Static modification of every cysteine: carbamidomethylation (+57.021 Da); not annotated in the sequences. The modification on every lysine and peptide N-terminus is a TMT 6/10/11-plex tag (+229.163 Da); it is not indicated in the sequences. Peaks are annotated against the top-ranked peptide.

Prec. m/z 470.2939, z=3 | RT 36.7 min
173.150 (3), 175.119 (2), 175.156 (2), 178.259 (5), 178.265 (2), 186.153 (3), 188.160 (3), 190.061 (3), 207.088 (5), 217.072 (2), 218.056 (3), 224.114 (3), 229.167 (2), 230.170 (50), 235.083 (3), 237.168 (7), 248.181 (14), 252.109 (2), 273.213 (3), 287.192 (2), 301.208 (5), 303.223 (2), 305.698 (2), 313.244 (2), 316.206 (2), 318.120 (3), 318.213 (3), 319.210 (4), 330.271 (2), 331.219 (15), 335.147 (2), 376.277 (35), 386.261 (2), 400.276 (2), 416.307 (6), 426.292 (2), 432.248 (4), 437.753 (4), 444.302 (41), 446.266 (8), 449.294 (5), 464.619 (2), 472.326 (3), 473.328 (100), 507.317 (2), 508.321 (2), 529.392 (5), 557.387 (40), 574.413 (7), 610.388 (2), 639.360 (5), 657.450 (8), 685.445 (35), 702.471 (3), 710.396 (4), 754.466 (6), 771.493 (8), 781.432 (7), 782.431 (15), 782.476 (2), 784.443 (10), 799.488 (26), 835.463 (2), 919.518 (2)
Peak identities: 376.277 [y1]; 473.328 [y2]; 237.168 [y2^2]; 610.388 [y3]; 305.698 [y3^2]; 331.219 [b1]; 444.302 [b2]; 557.387 [b3]; 685.445 [b4]; 799.488 [b5]; 835.463 [y5-NH3]; 426.292 [b2-H2O]; 919.518 [b6-NH3]; 303.223 [a1]; 416.307 [a2]; 529.392 [a3]; 657.450 [a4]; 771.493 [a5]; 464.619 [p-NH3^3]; 224.114 [internal NH-CO]; 252.109 [internal NH]; 230.170 [cleaved tag]
Possible sequences: {"TLLQNHPK": "confident"}
Precursor error: -0.4 ppm
Bond coverage: 7 of 7
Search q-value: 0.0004
Source protein: Carnitine O-acetyltransferase (Crat, G3IL47)
Protein positions: 616-623
Observed mass: 1407.860 Da
Stretches of unproven order: none

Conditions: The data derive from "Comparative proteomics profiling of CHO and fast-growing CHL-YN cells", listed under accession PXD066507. The sample derives from Cricetulus griseus. The peptides result from digestion with trypsin. Mass spectrometer: Orbitrap Fusion Lumos. Fragmentation method: HCD.